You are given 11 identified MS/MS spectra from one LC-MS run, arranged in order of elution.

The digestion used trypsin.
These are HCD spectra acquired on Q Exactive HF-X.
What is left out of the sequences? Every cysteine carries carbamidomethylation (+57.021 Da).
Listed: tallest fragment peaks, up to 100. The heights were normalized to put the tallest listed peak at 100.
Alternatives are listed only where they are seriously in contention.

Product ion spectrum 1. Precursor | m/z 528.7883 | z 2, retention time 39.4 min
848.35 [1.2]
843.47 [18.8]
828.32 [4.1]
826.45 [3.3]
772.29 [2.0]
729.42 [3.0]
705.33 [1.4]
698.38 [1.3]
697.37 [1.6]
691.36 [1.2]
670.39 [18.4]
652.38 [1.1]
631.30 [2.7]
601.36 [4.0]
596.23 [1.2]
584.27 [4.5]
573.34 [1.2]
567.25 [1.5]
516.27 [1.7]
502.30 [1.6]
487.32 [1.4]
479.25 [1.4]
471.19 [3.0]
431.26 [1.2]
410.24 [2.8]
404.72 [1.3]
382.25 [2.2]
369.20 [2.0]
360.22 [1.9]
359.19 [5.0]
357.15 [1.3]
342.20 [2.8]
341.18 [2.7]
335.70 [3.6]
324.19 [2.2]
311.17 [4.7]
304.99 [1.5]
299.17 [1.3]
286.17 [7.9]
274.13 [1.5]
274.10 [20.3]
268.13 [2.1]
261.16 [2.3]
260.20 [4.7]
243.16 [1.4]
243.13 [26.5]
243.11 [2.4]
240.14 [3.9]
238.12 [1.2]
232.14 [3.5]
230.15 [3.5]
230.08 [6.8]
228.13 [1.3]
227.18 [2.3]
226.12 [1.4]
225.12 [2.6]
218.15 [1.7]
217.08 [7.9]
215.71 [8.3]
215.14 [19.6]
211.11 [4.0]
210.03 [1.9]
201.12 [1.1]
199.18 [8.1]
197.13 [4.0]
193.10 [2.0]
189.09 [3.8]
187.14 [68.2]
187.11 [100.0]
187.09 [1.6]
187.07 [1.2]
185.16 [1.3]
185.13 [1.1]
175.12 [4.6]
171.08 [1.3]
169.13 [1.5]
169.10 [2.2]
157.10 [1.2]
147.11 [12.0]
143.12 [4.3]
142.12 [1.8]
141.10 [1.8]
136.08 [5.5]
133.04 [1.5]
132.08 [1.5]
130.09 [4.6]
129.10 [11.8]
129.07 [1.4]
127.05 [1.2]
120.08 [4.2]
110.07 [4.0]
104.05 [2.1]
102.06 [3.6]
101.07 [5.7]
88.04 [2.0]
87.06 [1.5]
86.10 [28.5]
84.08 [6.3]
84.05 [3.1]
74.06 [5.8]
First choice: TDGLPAAAVNK
Confidence: 99%
Stretches of unproven order: T1-D2
Identified fragments: 74.06: a1 | 84.08: immonium K-17 | 86.10: immonium L/I | 87.06: immonium N | 88.04: immonium D | 129.10: y1-18 | 130.09: y1-17 | 147.11: y1 | 189.09: a2 | 217.08: b2 | 261.16: y2 | 274.10: b3 | 335.70: y7^2+ | 360.22: y3 | 431.26: y4 | 502.30: y5 | 573.34: y6 | 670.39: y7

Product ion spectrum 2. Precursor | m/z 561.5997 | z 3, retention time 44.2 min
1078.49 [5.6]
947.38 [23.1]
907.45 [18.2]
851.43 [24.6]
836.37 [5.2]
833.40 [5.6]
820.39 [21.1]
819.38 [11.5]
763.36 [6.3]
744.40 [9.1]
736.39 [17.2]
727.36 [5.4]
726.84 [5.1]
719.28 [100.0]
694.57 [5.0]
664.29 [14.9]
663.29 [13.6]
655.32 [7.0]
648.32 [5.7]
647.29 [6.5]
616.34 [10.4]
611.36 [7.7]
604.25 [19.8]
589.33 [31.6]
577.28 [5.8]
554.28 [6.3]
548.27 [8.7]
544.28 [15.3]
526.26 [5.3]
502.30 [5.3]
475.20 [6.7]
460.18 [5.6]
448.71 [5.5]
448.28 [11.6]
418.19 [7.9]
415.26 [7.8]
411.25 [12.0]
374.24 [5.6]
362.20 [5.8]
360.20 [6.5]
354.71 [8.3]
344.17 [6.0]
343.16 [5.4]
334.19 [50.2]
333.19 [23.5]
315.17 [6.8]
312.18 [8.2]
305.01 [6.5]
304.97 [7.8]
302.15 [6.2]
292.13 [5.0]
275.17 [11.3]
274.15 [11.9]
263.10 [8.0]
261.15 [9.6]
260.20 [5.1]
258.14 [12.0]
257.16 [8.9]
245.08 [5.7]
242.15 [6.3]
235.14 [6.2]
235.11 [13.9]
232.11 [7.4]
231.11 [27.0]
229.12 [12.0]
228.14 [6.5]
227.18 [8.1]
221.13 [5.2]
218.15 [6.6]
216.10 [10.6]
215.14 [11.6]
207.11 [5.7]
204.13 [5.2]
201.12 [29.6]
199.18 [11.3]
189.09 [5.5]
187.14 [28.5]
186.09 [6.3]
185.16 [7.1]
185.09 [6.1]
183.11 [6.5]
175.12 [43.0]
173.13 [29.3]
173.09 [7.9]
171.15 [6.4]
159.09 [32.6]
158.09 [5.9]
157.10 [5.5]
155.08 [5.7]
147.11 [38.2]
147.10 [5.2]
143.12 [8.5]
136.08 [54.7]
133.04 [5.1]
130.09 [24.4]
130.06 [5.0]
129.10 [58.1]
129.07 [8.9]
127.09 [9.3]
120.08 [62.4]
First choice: RCTGEDIDFSQVQK
Confidence: 99%
Stretches of unproven order: R1-T3
Identified fragments: 120.08: immonium F | 129.10: y1-18 | 130.09: y1-17 | 133.04: immonium C(cam) | 147.11: y1 | 257.16: y2-18 | 258.14: y2-17 | 275.17: y2 | 315.17: int. SQV | 360.20: y6-17^2+ | 374.24: y3 | 418.19: b3 | 475.20: b4 | 502.30: y4 | 589.33: y5 | 604.25: b5 | 719.28: b6 | 736.39: y6 | 833.40: y7-18 | 851.43: y7 | 947.38: b8

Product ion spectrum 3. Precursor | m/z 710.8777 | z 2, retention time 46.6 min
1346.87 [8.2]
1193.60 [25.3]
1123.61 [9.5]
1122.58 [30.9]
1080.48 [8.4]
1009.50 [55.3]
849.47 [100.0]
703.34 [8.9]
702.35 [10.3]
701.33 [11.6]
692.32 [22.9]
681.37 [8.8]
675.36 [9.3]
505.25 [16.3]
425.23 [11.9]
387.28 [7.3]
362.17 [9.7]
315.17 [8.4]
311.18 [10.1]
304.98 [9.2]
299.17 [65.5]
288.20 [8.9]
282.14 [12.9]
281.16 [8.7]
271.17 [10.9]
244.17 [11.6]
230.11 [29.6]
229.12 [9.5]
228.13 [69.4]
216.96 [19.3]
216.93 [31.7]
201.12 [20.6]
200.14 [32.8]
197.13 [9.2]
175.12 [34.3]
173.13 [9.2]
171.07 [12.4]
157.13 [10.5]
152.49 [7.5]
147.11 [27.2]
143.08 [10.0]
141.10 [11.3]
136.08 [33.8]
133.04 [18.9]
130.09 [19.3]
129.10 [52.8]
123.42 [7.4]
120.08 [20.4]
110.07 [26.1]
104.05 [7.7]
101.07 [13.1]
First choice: NLALCPANHAAIR
Confidence: 99%
Stretches of unproven order: N1-L2, P6-A7, N8-A11
Identified fragments: 110.07: immonium H | 133.04: immonium C(cam) | 143.08: int. AA | 175.12: y1 | 200.14: a2 | 228.13: b2 | 271.17: a3 | 281.16: b3-18 | 282.14: b3-17 | 288.20: y2 | 299.17: b3 | 425.23: y8^2+ | 505.25: y9^2+ | 681.37: y6 | 702.35: p-17^2+ | 849.47: y8 | 1009.50: y9 | 1122.58: y10 | 1193.60: y11

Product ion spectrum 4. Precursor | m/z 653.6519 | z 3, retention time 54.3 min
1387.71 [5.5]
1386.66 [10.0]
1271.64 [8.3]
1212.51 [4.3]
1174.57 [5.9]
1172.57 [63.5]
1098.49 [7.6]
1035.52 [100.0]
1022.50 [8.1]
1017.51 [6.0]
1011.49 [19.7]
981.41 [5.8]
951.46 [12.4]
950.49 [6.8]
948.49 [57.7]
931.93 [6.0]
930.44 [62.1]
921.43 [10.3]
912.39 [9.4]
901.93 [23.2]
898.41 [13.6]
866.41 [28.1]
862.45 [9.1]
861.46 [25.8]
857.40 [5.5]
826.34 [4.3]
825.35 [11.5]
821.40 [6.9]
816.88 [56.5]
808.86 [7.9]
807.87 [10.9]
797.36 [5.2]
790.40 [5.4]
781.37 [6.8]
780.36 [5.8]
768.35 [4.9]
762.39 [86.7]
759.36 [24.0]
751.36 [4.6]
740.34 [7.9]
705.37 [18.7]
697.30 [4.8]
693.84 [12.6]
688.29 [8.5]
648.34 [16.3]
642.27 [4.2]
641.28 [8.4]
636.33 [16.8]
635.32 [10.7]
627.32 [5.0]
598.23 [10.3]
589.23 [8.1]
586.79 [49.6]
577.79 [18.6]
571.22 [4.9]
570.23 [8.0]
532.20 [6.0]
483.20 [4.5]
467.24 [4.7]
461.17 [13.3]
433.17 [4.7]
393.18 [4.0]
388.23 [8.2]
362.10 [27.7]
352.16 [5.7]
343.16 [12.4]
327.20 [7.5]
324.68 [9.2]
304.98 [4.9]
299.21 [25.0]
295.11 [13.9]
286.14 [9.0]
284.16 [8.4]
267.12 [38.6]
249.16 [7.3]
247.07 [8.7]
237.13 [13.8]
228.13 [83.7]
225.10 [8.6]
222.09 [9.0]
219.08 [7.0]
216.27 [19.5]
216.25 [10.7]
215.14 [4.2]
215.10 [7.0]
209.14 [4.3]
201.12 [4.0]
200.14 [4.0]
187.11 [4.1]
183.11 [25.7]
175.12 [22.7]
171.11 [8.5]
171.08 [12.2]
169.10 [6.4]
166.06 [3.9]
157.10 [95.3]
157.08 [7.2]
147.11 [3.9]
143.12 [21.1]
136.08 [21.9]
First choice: VGAVDMDVHSSVGGPYNVR
Confidence: 99%
Stretches of unproven order: P15-Y16, N17-V18
Identified fragments: 136.08: immonium Y | 143.12: int. AV-28 | 157.10: b2 | 169.10: int. SV-18 | 171.11: int. AV | 175.12: y1 | 187.11: int. SV | 200.14: a3 | 209.14: int. VH-28 | 215.10: int. VD | 219.08: int. DM-28 | 225.10: int. HS | 228.13: b3 | 237.13: int. VH | 247.07: int. DM | 286.14: int. AVD | 299.21: a4 | 324.68: y5^2+ | 327.20: b4 | 343.16: int. GAVD | 352.16: int. DVH | 362.10: int. DMD | 388.23: y3 | 461.17: int. VDMD | 483.20: int. MDVH | 577.79: y11-18^2+ | 586.79: y11^2+ | 627.32: y12-18^2+ | 636.33: y12^2+ | 648.34: y5 | 688.29: b7 | 693.84: y13^2+ | 705.37: y6 | 759.36: y14^2+ | 762.39: y7 | 807.87: y15-18^2+ | 816.88: y15^2+ | 857.40: y16-18^2+ | 861.46: y8 | 866.41: y16^2+ | 901.93: y17^2+ | 921.43: y18-18^2+ | 930.44: y18^2+ | 948.49: y9 | 1017.51: y10-18 | 1035.52: y10 | 1098.49: b11 | 1172.57: y11 | 1271.64: y12

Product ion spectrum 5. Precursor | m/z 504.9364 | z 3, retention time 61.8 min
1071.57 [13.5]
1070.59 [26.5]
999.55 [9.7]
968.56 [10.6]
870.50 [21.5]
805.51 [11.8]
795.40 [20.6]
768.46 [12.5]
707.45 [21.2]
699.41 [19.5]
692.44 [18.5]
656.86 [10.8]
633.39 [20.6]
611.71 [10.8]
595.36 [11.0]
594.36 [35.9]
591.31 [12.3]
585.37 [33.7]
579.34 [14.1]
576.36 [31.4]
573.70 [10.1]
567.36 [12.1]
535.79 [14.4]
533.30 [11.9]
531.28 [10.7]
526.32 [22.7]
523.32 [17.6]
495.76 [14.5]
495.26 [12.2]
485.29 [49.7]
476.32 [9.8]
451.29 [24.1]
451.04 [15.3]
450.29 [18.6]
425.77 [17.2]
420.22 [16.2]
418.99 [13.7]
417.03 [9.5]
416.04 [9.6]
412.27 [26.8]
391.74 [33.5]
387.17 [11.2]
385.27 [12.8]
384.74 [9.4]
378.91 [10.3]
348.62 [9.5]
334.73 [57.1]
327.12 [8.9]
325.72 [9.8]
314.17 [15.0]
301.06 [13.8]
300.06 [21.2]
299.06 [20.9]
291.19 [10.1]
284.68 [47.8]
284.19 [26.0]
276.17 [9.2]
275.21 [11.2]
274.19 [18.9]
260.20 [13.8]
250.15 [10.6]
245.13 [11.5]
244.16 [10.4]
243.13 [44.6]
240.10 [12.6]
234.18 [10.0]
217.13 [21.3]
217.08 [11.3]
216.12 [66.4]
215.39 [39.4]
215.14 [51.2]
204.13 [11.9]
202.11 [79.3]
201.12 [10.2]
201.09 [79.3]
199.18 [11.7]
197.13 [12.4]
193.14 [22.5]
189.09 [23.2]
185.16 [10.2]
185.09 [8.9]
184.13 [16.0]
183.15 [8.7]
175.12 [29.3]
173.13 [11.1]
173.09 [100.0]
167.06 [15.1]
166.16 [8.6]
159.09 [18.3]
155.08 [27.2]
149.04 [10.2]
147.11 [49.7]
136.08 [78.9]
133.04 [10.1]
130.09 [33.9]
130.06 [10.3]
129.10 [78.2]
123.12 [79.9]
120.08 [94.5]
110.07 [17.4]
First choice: AELEAEYLATFKK
Confidence: 99%
Stretches of unproven order: A1-E2, T10-F11
Identified fragments: 120.08: immonium F | 129.10: y1-18 | 130.09: y1-17 | 136.08: immonium Y | 147.11: y1 | 173.09: a2 | 201.09: b2 | 275.21: y2 | 314.17: b3 | 523.32: y4 | 535.79: y9^2+ | 591.31: y10-18^2+ | 594.36: y5 | 656.86: y11^2+ | 707.45: y6 | 870.50: y7 | 999.55: y8 | 1070.59: y9

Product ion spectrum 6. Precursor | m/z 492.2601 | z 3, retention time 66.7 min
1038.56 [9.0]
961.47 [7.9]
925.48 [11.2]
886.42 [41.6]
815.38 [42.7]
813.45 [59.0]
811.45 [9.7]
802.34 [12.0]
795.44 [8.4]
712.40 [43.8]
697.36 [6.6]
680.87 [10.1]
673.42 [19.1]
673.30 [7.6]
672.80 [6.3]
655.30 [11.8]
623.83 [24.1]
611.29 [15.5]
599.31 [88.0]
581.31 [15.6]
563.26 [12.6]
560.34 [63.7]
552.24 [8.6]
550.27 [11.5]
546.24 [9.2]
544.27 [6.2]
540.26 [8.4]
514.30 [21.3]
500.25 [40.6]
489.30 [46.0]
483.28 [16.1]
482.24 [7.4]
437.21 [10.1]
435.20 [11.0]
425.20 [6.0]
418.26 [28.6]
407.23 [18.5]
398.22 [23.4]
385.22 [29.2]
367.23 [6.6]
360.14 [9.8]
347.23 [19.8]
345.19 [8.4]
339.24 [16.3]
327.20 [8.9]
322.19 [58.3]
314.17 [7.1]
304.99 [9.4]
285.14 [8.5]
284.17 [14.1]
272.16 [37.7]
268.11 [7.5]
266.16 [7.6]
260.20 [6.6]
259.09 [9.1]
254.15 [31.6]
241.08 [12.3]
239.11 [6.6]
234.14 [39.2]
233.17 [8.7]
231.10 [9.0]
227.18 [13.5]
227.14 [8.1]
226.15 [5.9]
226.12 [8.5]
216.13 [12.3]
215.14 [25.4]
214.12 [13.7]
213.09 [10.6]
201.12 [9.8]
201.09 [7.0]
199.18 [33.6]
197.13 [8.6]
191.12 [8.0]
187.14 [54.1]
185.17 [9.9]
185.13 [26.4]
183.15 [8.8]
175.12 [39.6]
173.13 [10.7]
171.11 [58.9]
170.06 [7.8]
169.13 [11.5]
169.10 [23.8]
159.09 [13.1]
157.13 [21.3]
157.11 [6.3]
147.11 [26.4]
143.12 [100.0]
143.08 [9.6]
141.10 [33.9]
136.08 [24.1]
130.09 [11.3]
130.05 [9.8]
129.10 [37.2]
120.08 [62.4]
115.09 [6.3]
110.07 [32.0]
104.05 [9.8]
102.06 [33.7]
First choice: LAETEEELAAALSK
Confidence: 99%
Stretches of unproven order: L1-A2, T4-E5
Identified fragments: 102.06: immonium E | 129.10: y1-18 | 130.09: y1-17 | 147.11: y1 | 157.13: a2 | 185.13: b2 | 201.12: y4-17^2+ | 214.12: int. AAA | 216.13: y2-18 | 234.14: y2 | 272.16: y6-17^2+ | 314.17: b3 | 327.20: int. LAAA | 347.23: y3 | 360.14: int. ETE | 418.26: y4 | 489.30: y5 | 544.27: b5 | 560.34: y6 | 581.31: y11^2+ | 655.30: b6-18 | 673.30: b6 | 673.42: y7 | 802.34: b7

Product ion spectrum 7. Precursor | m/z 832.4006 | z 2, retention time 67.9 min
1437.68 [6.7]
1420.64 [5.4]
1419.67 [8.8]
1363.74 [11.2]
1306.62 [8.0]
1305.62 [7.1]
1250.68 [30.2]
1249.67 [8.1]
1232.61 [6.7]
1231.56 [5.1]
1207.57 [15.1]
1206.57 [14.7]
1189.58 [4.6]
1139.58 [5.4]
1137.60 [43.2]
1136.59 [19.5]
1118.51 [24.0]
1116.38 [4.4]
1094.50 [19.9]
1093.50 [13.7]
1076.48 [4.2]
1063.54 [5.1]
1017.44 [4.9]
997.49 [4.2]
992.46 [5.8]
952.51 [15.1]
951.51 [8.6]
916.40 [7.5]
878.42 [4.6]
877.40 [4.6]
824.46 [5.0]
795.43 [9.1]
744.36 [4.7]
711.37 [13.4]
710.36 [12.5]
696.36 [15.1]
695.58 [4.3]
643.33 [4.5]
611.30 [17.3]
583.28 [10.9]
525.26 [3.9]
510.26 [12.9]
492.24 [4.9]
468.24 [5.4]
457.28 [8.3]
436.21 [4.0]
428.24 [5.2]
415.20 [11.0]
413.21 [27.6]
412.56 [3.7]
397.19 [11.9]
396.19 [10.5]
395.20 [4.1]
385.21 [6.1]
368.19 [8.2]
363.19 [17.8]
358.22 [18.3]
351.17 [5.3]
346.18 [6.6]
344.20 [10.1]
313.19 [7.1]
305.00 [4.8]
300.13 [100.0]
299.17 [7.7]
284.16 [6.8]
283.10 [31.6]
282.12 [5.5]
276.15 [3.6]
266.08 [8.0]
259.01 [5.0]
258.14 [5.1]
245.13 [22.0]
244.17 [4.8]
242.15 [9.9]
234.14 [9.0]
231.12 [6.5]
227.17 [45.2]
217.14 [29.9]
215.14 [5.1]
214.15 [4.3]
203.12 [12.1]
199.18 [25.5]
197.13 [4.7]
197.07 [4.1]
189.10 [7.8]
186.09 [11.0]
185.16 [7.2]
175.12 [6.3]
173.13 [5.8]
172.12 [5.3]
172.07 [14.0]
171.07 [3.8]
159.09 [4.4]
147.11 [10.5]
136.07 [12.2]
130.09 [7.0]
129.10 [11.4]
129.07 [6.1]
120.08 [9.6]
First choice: MLTSITTGDFEAYSK
Confidence: 99%
Stretches of unproven order: M1-L2, G8-D9, F10-E11, A12-Y13
Identified fragments: 120.08: immonium F | 129.10: y1-18 | 130.09: y1-17 | 136.07: immonium Y | 147.11: y1 | 217.14: a2 | 234.14: y2 | 245.13: b2 | 346.18: b3 | 415.20: b4-18 | 468.24: y4 | 744.36: y6 | 916.40: y8 | 1017.44: y9 | 1118.51: y10 | 1231.56: y11 | 1419.67: y13

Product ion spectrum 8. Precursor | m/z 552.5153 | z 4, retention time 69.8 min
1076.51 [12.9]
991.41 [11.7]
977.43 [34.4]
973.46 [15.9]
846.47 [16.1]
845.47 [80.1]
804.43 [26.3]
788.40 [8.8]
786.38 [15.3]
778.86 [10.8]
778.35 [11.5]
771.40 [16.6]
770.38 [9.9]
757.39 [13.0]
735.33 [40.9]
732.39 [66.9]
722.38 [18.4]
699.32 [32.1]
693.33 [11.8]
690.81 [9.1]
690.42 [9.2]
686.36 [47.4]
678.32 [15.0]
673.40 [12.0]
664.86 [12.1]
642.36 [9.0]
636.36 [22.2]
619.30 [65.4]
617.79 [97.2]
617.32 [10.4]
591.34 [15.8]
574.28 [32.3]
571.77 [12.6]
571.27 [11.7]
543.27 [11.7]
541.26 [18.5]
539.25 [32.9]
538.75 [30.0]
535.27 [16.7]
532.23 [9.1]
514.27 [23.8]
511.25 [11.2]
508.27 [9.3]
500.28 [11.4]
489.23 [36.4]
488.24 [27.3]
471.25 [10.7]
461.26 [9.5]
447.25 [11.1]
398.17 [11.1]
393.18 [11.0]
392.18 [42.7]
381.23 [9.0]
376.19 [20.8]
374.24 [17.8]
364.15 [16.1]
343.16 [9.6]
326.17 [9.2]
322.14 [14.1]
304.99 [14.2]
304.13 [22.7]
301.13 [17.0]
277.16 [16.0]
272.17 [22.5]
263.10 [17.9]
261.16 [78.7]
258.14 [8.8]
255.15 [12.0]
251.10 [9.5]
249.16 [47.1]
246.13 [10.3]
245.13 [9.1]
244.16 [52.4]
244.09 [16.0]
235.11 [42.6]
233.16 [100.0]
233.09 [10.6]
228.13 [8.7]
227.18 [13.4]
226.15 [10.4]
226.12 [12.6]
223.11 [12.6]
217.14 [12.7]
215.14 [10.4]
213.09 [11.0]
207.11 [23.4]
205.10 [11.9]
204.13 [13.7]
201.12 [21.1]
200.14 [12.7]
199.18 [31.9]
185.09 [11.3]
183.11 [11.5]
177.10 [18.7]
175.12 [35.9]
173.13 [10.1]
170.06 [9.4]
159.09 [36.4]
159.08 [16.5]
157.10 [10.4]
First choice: YLDFLSAYSAVNQGHCHPK
Confidence: 99%
Stretches of unproven order: Y1-L2, S6-A7, N12-Q13, P18-K19
Identified fragments: 226.15: y2-18 | 244.16: y2 | 249.16: a2 | 258.14: int. SAV | 277.16: b2 | 304.13: int. SAY-18 | 322.14: int. SAY | 376.19: int. LDF | 381.23: y3 | 392.18: b3 | 393.18: int. AYSA | 489.23: y8^2+ | 511.25: a4 | 538.75: y9^2+ | 539.25: b4 | 541.26: y4 | 574.28: y10^2+ | 617.79: y11^2+ | 678.32: y5 | 690.81: y12-17^2+ | 699.32: y12^2+ | 735.33: y6 | 778.35: y14^2+ | 973.46: b8 | 977.43: y8 | 1076.51: y9

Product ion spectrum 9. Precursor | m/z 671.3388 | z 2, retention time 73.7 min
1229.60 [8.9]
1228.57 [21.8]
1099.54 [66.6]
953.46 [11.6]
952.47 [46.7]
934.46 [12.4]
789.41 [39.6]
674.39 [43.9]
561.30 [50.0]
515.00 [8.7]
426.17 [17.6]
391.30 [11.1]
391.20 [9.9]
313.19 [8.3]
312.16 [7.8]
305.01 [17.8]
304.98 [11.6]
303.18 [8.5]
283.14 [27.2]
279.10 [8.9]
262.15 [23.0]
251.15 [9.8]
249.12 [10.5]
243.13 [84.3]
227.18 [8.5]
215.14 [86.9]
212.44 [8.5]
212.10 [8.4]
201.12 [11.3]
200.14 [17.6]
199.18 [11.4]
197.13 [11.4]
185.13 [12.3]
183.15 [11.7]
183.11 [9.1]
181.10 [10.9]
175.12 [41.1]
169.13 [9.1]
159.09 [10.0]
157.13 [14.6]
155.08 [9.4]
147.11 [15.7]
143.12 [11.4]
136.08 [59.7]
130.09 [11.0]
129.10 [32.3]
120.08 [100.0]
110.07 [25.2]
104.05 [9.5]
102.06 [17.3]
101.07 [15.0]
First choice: IEFYDLGIESR
Confidence: 99%
Stretches of unproven order: G7-I8
Identified fragments: 102.06: immonium E | 120.08: immonium F | 136.08: immonium Y | 175.12: y1 | 215.14: a2 | 243.13: b2 | 262.15: y2 | 279.10: int. YD | 391.20: y3 | 426.17: int. FYD | 561.30: y5 | 674.39: y6 | 789.41: y7 | 934.46: y8-18 | 952.47: y8 | 1099.54: y9 | 1228.57: y10

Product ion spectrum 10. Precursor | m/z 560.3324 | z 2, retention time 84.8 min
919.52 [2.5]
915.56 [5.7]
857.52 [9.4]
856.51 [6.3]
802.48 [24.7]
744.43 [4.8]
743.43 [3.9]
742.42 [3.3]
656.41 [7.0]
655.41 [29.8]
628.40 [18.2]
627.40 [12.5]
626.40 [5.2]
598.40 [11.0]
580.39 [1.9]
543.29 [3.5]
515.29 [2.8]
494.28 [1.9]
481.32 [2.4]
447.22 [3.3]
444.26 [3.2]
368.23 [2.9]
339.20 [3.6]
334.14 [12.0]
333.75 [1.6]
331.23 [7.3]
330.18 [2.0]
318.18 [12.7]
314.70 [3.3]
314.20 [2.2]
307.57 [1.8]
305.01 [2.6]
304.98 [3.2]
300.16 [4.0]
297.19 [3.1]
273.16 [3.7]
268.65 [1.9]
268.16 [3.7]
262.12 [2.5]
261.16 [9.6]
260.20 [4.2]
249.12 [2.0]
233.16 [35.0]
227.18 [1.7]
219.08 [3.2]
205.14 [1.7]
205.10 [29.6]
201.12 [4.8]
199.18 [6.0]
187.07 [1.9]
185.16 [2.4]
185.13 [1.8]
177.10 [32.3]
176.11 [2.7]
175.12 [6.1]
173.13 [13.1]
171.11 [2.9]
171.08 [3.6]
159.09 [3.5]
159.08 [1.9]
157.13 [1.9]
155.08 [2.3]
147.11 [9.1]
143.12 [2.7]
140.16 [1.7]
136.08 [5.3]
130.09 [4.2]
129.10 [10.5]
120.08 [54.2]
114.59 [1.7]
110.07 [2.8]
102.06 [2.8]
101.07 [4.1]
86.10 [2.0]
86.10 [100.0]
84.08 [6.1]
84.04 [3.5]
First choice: GFLFGPGIAIK
Confidence: 99%
Stretches of unproven order: G1-F2, P6-I8
Identified fragments: 84.08: immonium K-17 | 86.10: immonium L/I | 120.08: immonium F | 129.10: y1-18 | 130.09: y1-17 | 143.12: int. GI-28 | 147.11: y1 | 155.08: int. GP | 157.13: int. IA-28 | 171.11: int. GI | 177.10: a2 | 185.13: int. IA | 205.10: b2 | 233.16: int. FL-28 | 260.20: y2 | 261.16: int. FL | 268.16: int. PGI | 314.20: y3-17 | 318.18: b3 | 331.23: y3 | 339.20: int. PGIA | 598.40: y6 | 655.41: y7 | 802.48: y8 | 915.56: y9

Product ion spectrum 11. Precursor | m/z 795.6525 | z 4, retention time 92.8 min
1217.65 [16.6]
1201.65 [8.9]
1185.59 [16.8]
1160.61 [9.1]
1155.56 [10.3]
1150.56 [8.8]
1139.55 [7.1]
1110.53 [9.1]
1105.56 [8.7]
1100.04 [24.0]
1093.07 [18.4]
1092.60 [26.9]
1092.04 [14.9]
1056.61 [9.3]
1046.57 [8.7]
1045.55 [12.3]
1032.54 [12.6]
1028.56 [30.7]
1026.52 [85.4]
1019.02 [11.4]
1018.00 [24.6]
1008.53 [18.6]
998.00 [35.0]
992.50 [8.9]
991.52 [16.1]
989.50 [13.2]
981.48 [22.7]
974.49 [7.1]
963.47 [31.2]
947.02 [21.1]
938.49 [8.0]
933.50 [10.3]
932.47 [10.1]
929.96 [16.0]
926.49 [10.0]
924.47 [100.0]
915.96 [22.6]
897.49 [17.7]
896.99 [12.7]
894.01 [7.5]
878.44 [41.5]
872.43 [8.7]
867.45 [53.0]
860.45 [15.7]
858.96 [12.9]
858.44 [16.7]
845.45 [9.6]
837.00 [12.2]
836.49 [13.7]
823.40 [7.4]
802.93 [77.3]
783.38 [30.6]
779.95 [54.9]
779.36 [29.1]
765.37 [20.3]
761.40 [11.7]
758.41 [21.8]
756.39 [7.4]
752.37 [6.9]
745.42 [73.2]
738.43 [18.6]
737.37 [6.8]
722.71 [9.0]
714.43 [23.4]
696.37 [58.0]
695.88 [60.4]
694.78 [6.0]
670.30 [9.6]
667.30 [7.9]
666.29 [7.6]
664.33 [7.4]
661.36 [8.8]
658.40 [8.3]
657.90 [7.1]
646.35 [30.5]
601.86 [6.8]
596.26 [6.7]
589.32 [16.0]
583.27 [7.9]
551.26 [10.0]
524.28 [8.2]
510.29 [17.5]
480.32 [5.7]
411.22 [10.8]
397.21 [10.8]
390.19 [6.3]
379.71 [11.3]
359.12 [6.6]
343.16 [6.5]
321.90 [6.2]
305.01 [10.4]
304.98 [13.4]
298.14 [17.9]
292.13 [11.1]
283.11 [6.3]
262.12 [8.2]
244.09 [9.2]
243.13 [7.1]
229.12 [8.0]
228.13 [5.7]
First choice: LPEAVGESPTFGFNEDVVNSFFRPTGPLR
Confidence: 98%
Stretches of unproven order: L1-A4, G6-S8, S20-R29
Identified fragments: 228.13: int. AVG | 244.09: int. NE | 262.12: int. FN | 298.14: int. PEA | 359.12: int. NED | 397.21: int. PEAV | 411.22: b4 | 510.29: b5 | 583.27: int. PEAVGE | 589.32: y10^2+ | 646.35: y11^2+ | 695.88: y12^2+ | 745.42: y13^2+ | 765.37: b8-18 | 783.38: b8 | 802.93: y14^2+ | 858.44: y15-18^2+ | 867.45: y15^2+ | 915.96: y16-17^2+ | 924.47: y16^2+ | 963.47: b10-18 | 981.48: b10 | 989.50: y17-17^2+ | 998.00: y17^2+ | 1018.00: y18-17^2+ | 1026.52: y18^2+ | 1100.04: y19^2+ | 1110.53: b11-18 | 1150.56: y20^2+ | 1160.61: y10-17 | 1185.59: b12